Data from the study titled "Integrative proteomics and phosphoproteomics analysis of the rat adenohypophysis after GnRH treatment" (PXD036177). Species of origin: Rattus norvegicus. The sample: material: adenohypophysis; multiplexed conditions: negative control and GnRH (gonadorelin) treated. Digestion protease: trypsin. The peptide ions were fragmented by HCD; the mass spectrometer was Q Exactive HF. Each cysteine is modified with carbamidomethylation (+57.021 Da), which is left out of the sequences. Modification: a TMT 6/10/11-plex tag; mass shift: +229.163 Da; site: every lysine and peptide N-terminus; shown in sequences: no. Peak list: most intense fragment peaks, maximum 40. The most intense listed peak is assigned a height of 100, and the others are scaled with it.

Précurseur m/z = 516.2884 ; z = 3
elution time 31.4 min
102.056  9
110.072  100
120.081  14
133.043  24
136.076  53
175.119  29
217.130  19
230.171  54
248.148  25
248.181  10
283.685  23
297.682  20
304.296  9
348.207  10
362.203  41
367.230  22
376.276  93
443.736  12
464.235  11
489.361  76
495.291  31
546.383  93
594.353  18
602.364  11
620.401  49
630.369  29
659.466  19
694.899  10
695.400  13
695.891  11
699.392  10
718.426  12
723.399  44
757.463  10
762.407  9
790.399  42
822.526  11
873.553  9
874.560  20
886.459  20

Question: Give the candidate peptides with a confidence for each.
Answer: EASICHMLK
Confidence: 98%
Not ruled out: none

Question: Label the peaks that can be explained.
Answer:
mz,ion
376.276,y1
489.361,y2
620.401,y3
757.463,y4
630.369,b4
790.399,b5
464.235,b6^2
762.407,a5
102.056,imm(E)
110.072,imm(H)
133.043,imm(C(cam))
230.171,cleaved tag

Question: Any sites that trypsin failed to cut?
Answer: None.

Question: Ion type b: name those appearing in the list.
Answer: b4, b5 and b6.